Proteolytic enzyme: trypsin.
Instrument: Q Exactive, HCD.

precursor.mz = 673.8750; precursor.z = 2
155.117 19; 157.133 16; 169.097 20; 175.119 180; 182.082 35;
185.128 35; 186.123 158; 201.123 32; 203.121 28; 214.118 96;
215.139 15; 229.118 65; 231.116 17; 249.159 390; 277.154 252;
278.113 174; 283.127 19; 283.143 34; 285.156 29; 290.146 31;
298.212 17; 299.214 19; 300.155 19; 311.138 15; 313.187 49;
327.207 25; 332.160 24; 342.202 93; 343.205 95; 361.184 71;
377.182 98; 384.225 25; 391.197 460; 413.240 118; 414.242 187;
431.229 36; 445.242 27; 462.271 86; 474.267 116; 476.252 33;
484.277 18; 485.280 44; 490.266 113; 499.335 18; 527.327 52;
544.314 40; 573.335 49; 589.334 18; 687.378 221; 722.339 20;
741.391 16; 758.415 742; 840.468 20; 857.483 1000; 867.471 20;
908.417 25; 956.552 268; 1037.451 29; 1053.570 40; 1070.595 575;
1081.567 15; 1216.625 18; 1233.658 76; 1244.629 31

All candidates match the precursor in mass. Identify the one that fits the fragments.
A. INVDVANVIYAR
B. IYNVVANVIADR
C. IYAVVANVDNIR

Candidate B. b and y ions that find a matching peak: 3 for A, 15 for B and 4 for C.

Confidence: 0.99
Interpreted peaks: y8 857.483, y7 758.415, y10 1070.595, b3 391.197, a2 249.159, y9 956.552, b2 277.154, y6 687.378, y1 175.119, internal YN 278.113, internal NV-CO 186.123, y4 474.267, b4 490.266, internal YNV 377.182, internal NV 214.118, a4 462.271, y11 1233.658, y3 361.184, internal NVV 313.187, y5 573.335, y10-NH3 1053.570, internal IA 185.128, internal YNVV 476.252, y2 290.146, internal VAN 285.156, internal NVVA 384.225, internal IAD 300.155, b5 589.334, y11-NH3 1216.625, internal IA-CO 157.133, y7-NH3 741.391